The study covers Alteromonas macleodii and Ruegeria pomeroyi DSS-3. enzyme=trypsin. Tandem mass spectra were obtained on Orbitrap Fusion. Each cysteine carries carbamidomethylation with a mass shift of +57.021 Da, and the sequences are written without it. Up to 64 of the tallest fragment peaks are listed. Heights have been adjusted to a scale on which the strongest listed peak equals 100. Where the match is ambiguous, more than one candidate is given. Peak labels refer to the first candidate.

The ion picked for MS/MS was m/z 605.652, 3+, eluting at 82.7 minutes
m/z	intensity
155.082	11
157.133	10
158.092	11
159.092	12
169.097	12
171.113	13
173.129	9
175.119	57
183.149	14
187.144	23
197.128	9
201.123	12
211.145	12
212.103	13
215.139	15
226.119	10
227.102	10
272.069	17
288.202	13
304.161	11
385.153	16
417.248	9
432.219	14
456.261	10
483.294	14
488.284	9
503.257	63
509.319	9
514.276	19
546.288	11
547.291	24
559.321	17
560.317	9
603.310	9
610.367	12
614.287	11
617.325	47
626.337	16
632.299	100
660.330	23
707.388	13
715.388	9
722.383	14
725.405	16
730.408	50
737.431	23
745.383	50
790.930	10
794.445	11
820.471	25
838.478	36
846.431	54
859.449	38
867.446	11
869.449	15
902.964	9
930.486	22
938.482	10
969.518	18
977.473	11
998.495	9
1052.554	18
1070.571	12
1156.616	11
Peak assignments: 175.119: y1, 304.161: y2, 432.219: y3, 503.257: y4, 632.299: y5, 745.383: y6, 846.431: y7, 977.473: y8, 456.261: b4, 737.431: b7, 838.478: b8, 969.518: b9, 1070.571: b10, 158.092: y1-NH3, 614.287: y5-H2O, 820.471: b8-H2O, 1052.554: b10-H2O, 201.123: a2, 183.149: int(PI-CO), 187.144: int(TL-CO), 197.128: int(TL-H2O), 211.145: int(PI), 215.139: int(TL)
Proposed peptide: LDARPIATMTLEAQER
Chance of being right: 0.99
Monoisotopic mass: 1813.9356 Da; Bonds covered: 10 of 15; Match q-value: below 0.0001; Organism: Ruegeria pomeroyi; Stretches of unproven order: L1-R4, P5-A7
Probable co-eluting peptide: NPEFYAALER/2 at m/z 605.30, with 212.103: b2, 417.248: y3, 488.284: y4, 559.321: y5, 722.383: y6, 869.449: y7, 998.495: y8